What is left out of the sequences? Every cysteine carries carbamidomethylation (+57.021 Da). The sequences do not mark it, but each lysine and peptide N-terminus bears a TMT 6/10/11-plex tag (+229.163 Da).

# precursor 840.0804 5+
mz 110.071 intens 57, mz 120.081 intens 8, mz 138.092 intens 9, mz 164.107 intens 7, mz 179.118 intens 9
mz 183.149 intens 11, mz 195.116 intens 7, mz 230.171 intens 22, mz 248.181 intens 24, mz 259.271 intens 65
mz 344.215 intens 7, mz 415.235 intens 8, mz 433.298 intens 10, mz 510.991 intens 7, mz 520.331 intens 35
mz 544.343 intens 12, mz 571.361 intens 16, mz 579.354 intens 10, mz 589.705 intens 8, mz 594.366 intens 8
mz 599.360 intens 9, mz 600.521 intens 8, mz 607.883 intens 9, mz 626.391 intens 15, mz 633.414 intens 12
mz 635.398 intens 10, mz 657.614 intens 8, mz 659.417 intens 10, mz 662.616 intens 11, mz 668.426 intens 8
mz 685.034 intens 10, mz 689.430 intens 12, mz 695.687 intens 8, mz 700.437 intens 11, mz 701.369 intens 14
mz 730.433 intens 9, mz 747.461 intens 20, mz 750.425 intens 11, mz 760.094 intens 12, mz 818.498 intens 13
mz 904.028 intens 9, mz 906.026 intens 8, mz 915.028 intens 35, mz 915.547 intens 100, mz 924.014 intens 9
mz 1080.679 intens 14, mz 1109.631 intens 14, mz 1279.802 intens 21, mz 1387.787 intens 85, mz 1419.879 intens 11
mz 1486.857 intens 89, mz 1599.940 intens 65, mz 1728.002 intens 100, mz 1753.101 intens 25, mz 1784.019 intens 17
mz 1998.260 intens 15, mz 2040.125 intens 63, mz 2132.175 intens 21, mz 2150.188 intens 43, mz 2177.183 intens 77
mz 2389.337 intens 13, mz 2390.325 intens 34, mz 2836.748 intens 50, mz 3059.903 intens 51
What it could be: {"NELDKVTEVLQTPDHVLPLFGLAVGHPANLSGK": "99%"}
PTMs: only the fixed ones
Chemical formula: C182[13C]12H314N45[15N]3O54
Matched intensity: 50%
Cleavages seen: 16 of 32
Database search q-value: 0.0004
Source protein: FMN reductase (NADPH) (nfrA1, P39605)
Residues: 140-172
Taxon: Bacillus subtilis
Order taken from the database: E2-D4, K5-V6, T7-E8, P13-L17, P18-V24, G25-H26, G32-K33
Fragment assignments: 433.298: y2, 520.331: y3, 633.414: y4, 747.461: y5, 818.498: y6, 915.547: y7, 1109.631: y9, 904.028: y16++, 344.215: b1, 701.369: b4, 579.354: b6++, 1387.787: b8, 1486.857: b9, 1599.940: b10, 1728.002: b11, 915.028: b12++, 2390.325: b17, 730.433: y5-NH3, 906.026: b12-H2O++, 415.235: internal-PLFG, 599.360: internal-PLFGLA, 110.071: immonium H, 120.081: immonium F, 230.171: cleaved tag

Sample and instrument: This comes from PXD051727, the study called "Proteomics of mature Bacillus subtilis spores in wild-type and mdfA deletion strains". Material from Bacillus subtilis PY79 was analysed. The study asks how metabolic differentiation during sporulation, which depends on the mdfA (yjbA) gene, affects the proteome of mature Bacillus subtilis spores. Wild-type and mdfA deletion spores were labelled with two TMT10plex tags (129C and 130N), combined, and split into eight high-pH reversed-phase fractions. Recorded for this sample: strain: PY79; material: mature spores; extract: high pH reversed-phase peptide fraction; fraction: 7. The sample was digested using trypsin. The instrument in this experiment was Orbitrap Fusion.